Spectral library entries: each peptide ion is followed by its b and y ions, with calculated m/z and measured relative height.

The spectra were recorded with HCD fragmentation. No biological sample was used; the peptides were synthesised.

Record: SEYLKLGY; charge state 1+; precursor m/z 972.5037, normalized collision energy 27
182.08;1 (y_1),
217.08;14 (b_2),
352.19;1 (y_3),
380.15;100 (b_3),
480.28;37 (y_4),
493.23;45 (b_4),
593.37;9 (y_5),
621.32;17 (b_5),
734.41;79 (b_6),
756.43;8 (y_6),
791.43;25 (b_7)

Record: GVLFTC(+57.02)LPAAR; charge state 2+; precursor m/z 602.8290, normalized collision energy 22
157.10;10 (b_2),
175.12;3 (y_1),
246.16;2 (y_2),
270.18;62 (b_3),
344.18;2 (y_6^2),
394.71;8 (y_7^2),
414.25;53 (y_4),
417.25;21 (b_4),
468.24;36 (y_8^2),
518.30;17 (b_5),
524.78;62 (y_9^2),
527.33;21 (y_5),
678.33;8 (b_6),
687.36;53 (y_6),
788.41;100 (y_7),
791.41;15 (b_7),
935.48;66 (y_8),
1030.54;3 (b_10),
1048.56;13 (y_9)

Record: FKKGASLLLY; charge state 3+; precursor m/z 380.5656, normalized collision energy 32
182.08;100 (y_1),
276.17;6 (b_2),
295.17;5 (y_2),
366.72;10 (b_7^2),
423.27;5 (b_8^2),
461.29;2 (b_4),
532.32;5 (b_5),
619.36;6 (b_6),
732.44;32 (b_7),
845.52;26 (b_8)